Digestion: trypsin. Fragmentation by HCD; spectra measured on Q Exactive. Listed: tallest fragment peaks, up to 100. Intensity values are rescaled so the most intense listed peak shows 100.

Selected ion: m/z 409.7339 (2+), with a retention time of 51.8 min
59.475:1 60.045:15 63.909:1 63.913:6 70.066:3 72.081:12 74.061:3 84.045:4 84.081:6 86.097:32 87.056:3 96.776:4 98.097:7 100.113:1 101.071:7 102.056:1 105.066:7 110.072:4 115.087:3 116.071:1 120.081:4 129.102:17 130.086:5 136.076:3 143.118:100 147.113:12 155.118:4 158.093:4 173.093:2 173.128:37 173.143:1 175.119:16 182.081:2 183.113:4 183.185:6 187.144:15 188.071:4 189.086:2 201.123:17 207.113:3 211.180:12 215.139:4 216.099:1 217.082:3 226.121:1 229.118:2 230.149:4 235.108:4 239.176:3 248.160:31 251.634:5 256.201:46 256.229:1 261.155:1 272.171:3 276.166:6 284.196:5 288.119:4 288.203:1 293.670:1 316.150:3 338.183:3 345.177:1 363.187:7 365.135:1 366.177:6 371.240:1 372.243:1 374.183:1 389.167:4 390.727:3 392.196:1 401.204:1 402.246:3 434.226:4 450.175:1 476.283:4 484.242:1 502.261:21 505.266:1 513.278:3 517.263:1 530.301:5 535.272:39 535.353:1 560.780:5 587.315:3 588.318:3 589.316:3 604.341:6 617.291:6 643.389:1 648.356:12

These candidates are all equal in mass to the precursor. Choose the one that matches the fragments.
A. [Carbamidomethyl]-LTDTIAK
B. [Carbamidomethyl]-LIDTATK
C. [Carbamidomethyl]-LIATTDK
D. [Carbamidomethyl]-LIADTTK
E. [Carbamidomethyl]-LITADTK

Answer: E

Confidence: 85%
Explained peaks:
147.113	y1
248.160	y2
363.187	y3
434.226	y4
535.272	y5
648.356	y6
284.196	b2
129.102	y1-H2O
130.086	y1-NH3
230.149	y2-H2O
345.177	y3-H2O
517.263	y5-H2O
143.118	a1
256.201	a2
173.093	internal-TA
187.144	internal-IT-CO
189.086	internal-DT-CO
215.139	internal-IT
217.082	internal-DT
288.119	internal-TAD
389.167	internal-TADT
401.204	internal-ITAD
74.061	imm T
84.081	imm K-NH3
86.097	imm L/I